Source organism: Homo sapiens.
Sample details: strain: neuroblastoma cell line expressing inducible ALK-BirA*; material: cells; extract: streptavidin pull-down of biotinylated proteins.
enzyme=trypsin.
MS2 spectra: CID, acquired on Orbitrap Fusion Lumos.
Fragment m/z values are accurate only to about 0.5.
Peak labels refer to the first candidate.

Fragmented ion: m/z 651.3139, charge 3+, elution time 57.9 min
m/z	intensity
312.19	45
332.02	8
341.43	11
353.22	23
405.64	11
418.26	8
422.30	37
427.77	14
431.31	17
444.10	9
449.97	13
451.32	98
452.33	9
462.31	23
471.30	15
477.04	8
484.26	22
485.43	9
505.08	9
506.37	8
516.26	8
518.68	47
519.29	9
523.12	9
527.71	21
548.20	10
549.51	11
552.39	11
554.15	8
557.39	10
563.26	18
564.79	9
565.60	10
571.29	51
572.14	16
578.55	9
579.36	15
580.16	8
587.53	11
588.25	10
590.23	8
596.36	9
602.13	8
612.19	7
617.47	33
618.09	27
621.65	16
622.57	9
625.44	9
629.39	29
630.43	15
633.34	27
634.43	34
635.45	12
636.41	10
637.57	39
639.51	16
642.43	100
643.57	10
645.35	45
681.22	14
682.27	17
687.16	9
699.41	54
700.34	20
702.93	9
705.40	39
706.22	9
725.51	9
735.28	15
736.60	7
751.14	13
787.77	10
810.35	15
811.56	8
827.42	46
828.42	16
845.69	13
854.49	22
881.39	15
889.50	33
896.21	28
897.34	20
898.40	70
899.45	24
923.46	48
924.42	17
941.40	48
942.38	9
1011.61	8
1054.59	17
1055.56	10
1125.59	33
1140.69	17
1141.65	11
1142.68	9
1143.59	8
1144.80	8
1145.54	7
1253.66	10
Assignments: 312.19 y2 | 484.26 y4 | 571.29 y5 | 699.41 y6 | 827.42 y7 | 898.40 y8 | 449.97 y8^2 | 1011.61 y9 | 506.37 y9^2 | 418.26 b1 | 634.43 b3 | 705.40 b4 | 854.49 b5 | 941.40 b6 | 1054.59 b7 | 527.71 b7^2 | 1125.59 b8 | 563.26 b8^2 | 1253.66 b9 | 889.50 b14^2 | 923.46 b6-H2O | 682.27 y6-NH3 or b10-H2O^2 | 645.35 prec-H2O^3 | 485.43 y4 13C | 572.14 y5 13C | 635.45 b3 13C | 700.34 y6 13C | 706.22 b4 13C | 828.42 y7 13C | 899.45 y8 13C | 924.42 b6-H2O 13C | 942.38 b6 13C | 1055.56 b7 13C
Interpretation: (+304.21)-ISEAC(+45.99)SLAQQSGDHR
Posterior probability: 99%
Other possibilities: none found
Mods: a TMTpro tag on the N-terminus and methylthio (MMTS) blocking on C5 | Calculated mass: 1950.9212 Da | Bonds covered: 12 of 14 | Species: Homo sapiens